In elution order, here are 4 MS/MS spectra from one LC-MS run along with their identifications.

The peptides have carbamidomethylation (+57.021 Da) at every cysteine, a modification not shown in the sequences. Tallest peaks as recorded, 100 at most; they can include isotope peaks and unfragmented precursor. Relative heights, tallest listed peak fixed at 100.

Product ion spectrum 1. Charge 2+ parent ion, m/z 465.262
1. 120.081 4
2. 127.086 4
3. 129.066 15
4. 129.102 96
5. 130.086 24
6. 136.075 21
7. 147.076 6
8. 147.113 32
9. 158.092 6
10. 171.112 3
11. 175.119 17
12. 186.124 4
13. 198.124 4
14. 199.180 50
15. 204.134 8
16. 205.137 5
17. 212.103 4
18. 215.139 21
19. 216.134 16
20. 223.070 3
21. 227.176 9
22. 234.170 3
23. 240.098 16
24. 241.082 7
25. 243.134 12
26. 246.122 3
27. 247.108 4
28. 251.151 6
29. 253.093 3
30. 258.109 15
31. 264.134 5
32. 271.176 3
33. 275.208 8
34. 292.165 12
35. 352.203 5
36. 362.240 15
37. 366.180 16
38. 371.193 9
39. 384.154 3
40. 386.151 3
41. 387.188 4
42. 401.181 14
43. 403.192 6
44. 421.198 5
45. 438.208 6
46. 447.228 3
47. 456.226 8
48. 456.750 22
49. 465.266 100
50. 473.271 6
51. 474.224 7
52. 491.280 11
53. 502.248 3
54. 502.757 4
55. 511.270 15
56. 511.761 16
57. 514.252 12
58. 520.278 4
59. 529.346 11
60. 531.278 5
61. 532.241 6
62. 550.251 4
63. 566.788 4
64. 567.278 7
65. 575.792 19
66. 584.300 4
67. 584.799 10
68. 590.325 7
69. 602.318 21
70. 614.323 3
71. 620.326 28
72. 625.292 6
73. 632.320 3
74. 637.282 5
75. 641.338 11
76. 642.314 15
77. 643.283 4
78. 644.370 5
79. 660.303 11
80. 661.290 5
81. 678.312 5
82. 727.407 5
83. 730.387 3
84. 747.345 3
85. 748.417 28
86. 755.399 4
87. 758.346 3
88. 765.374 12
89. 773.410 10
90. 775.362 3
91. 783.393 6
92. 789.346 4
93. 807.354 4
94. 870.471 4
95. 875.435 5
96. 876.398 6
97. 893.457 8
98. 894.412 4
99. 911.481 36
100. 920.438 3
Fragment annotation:
y1-NH3	158.092
y1	175.119
y2-NH3	271.176
b3-NH3	384.154
b3	401.181
prec-NH3²⁺	456.750
b4	514.252
y4	529.346
a5	614.323
b5-NH3	625.292
b5	642.314
y5	644.370
a6	727.407
b6	755.399
y6	773.410
What it could be:
1. REDIQIR (0.90)
Protein: C2 domain-containing protein 2 (C2cd2, E9Q3C1)
Neutral mass: 928.509 Da

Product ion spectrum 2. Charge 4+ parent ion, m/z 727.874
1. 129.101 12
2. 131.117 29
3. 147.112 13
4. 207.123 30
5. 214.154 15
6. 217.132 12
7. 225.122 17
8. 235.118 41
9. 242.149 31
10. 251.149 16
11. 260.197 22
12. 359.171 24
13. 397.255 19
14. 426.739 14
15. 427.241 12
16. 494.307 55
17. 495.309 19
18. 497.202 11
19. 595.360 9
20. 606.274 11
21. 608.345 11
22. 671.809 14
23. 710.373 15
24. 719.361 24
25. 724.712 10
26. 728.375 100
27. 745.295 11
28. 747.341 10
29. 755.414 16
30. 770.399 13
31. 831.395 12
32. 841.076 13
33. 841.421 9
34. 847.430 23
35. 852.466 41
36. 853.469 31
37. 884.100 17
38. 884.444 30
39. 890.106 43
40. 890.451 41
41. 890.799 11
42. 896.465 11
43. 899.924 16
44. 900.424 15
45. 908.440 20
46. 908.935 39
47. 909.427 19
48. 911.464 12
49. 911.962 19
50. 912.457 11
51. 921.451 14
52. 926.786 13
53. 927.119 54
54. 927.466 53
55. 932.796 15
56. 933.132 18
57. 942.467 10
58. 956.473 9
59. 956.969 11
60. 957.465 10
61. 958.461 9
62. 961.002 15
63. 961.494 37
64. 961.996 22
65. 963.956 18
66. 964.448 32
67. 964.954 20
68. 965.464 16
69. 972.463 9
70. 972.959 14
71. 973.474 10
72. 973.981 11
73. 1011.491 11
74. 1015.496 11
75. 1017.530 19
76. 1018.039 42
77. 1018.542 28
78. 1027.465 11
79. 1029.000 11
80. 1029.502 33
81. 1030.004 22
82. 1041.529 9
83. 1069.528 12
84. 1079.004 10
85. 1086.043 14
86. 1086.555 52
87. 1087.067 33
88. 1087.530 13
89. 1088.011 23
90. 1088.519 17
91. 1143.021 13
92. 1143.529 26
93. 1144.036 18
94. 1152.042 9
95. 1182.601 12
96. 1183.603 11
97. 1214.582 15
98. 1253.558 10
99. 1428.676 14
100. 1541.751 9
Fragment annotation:
y1-H2O	129.101
y1	147.112
a2	214.154
b2-NH3	225.122
b2	242.149
y2	260.197
internal PFN	359.171
y3	397.255
y7²⁺	426.739
y7²⁺ M+1	427.241
y4	494.307
y4 M+1	495.309
y5	608.345
y6	755.414
b13-NH3²⁺	770.399
y7	852.466
y7 M+1	853.469
y16²⁺	911.464
y16²⁺ M+1	911.962
y16²⁺ M+2	912.457
b24³⁺	921.451
b16-H2O²⁺	927.466
b17-NH3²⁺	956.473
b17-NH3²⁺ M+1	956.969
b17-NH3²⁺ M+2	957.465
y17²⁺	961.002
y18²⁺	1017.530
y18²⁺ M+1	1018.039
y18²⁺ M+2	1018.542
b18²⁺	1029.000
b9-H2O	1069.528
b9	1087.530
What it could be:
1. IQEETHHLVEAIREEGGQPFNPHLK (0.99)
Protein: Cytochrome P450 2J5 (Cyp2j5, O54749)
Neutral mass: 2907.467 Da

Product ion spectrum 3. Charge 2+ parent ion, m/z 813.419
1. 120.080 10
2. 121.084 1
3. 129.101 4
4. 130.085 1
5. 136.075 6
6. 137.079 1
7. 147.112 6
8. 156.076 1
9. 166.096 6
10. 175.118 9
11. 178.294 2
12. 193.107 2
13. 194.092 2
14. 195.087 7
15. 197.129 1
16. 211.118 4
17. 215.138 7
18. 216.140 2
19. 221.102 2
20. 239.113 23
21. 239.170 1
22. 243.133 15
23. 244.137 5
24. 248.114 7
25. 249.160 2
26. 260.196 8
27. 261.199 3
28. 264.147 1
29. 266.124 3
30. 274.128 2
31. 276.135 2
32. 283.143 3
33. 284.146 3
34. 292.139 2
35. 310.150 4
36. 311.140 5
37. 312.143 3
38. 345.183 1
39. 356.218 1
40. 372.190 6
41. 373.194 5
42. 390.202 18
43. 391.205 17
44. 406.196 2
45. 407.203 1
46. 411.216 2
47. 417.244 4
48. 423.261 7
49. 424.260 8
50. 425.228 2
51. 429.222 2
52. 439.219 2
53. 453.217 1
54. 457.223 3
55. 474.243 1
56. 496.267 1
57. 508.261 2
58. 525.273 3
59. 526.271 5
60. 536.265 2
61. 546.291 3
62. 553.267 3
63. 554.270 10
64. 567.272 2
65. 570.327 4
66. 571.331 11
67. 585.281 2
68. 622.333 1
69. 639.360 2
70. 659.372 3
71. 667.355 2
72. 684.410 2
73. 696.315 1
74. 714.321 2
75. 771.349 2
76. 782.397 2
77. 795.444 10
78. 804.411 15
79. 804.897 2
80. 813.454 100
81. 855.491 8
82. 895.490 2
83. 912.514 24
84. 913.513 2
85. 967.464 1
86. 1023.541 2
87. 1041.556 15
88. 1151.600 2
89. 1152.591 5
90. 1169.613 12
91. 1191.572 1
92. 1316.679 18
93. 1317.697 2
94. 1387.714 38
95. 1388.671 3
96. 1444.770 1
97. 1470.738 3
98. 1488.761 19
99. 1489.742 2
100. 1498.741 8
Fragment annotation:
immonium F	120.080
immonium F M+1	121.084
y1	175.118
internal PV	197.129
a2	211.118
internal LE-CO	215.138
internal LE-CO M+1	216.140
b2-H2O	221.102
b2	239.113
internal LE	243.133
internal LE M+1	244.137
internal FQ	276.135
b3-H2O	292.139
b3	310.150
internal LEL	356.218
y3	417.244
a4	429.222
b4	457.223
y4	546.291
b5-H2O	567.272
b5	585.281
y5	659.372
b6-H2O	696.315
b6	714.321
b7	771.349
prec-H2O²⁺	804.411
prec-NH3²⁺	804.897
y7	855.491
y8-NH3	895.490
y8	912.514
y8 M+1	913.513
b9	967.464
y9-H2O	1023.541
y9	1041.556
y10-H2O	1151.600
y10-NH3	1152.591
y10	1169.613
b11-H2O	1191.572
y11	1316.679
y12	1387.714
y13-H2O	1470.738
y13	1488.761
What it could be:
1. HTAFQEGPVLELER (0.99)
Protein: Corrinoid adenosyltransferase MMAB (Mmab, Q9D273)
Neutral mass: 1624.823 Da

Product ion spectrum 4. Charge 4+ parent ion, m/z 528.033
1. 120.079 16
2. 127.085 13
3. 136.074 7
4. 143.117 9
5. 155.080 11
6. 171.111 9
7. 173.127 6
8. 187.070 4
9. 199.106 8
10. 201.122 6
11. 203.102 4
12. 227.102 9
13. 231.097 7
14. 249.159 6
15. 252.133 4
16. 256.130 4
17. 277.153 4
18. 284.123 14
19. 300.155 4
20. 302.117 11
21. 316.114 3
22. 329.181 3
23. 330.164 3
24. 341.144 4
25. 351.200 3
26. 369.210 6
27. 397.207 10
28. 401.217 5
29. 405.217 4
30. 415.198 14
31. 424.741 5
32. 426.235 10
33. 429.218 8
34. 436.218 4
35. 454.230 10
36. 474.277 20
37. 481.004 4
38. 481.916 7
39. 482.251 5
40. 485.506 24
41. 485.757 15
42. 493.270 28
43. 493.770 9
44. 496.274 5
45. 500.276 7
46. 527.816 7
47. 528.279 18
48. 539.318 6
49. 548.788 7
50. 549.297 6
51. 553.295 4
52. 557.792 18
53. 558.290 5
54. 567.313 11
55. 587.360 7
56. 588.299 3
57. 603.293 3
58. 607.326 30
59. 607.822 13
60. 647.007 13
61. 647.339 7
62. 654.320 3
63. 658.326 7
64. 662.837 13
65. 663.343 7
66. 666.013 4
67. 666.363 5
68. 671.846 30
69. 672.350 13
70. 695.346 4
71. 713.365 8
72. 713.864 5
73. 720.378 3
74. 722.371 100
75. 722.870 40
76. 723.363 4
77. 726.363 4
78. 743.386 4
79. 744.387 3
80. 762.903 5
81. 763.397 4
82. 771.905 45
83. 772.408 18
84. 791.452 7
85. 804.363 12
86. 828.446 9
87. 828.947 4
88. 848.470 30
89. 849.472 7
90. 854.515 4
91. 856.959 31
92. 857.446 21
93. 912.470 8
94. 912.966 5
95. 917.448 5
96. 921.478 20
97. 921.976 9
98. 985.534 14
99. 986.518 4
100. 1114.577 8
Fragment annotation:
immonium F	120.079
internal GP-CO	127.085
a2	143.117
internal GP	155.080
b2	171.111
internal VT-CO	173.127
internal EG	187.070
internal PE-CO	199.106
internal VT	201.122
internal TE-CO	203.102
internal PE	227.102
internal TE	231.097
internal GPE	284.123
internal EGL	300.155
y9³⁺	329.181
internal VTE	330.164
internal GPEG	341.144
a4	369.210
b4	397.207
y11³⁺	405.217
y8²⁺	424.741
a5	426.235
b5-H2O	436.218
b5	454.230
y4	474.277
y13³⁺	481.916
y13³⁺ M+1	482.251
y18⁴⁺	485.506
y18⁴⁺ M+1	485.757
y9²⁺	493.270
y9²⁺ M+1	493.770
internal PEGLV	496.274
a6	539.318
y10-H2O²⁺	548.788
y10²⁺	557.792
y10²⁺ M+1	558.290
b6	567.313
y5	587.360
y11²⁺	607.326
y18³⁺	647.007
y18³⁺ M+1	647.339
y12-H2O²⁺	662.837
y12-H2O²⁺ M+1	663.343
y19³⁺	666.013
y12²⁺	671.846
y12²⁺ M+1	672.350
y13-H2O²⁺	713.365
y13-H2O²⁺ M+1	713.864
y13²⁺	722.371
y13²⁺ M+1	722.870
y14-H2O²⁺	762.903
y14²⁺	771.905
y14²⁺ M+1	772.408
y7	791.452
y15²⁺	828.446
y15²⁺ M+1	828.947
y8	848.470
y8 M+1	849.472
y16²⁺	856.959
y17-H2O²⁺	912.470
y17-H2O²⁺ M+1	912.966
y17²⁺	921.478
y17²⁺ M+1	921.976
y9	985.534
y10	1114.577
What it could be:
1. IGPEGLVTEVEHGGFLGNRK (0.99)
Protein: Pyruvate kinase PKLR (Pklr, P53657)
Neutral mass: 2108.103 Da

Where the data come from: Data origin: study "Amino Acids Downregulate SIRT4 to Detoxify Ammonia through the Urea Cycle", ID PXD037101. Sample from Mus musculus. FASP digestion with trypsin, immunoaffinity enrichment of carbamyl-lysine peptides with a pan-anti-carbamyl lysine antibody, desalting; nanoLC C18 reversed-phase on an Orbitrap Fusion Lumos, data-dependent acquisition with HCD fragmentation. Conditions of this sample: material: liver; extract: carbamyl-lysine peptide immunoenrichment. Enzyme used for proteolysis: trypsin. Acquisition: HCD on Orbitrap Fusion Lumos.